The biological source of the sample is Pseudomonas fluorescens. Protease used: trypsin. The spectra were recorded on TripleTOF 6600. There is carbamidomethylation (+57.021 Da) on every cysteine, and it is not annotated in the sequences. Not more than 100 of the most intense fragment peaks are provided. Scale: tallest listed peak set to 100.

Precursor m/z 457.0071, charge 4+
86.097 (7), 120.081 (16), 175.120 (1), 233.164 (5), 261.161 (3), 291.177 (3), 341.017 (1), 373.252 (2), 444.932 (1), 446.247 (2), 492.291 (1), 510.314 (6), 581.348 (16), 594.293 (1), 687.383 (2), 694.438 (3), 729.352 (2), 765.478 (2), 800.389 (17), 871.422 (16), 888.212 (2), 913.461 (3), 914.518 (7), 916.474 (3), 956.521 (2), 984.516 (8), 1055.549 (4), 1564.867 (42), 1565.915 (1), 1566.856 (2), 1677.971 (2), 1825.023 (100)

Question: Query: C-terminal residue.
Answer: R = arginine.

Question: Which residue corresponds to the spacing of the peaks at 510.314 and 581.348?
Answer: The observed gap, 71.034, agrees with the residue mass of alanine (A), 71.037.

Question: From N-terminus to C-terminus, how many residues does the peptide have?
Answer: A total of 16 residues.

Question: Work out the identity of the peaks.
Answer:
- y1 +R, 175.120
- y3 +VV, 373.252
- y4 +H, 510.314
- y5 +A, 581.348
- y5^2, 291.177
- y6 +I, 694.438
- y7 +A, 765.478
- y14, 1564.867
- y15 +L, 1677.971
- b2 +FL, 261.161
- b4 +AN, 446.247
- a2, 233.164
- precursor, 1825.023
- Imm-L/I, 86.097
- Imm-F, 120.081

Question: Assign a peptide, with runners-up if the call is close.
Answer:
- FLANIRETDAIAHVVR | 0.99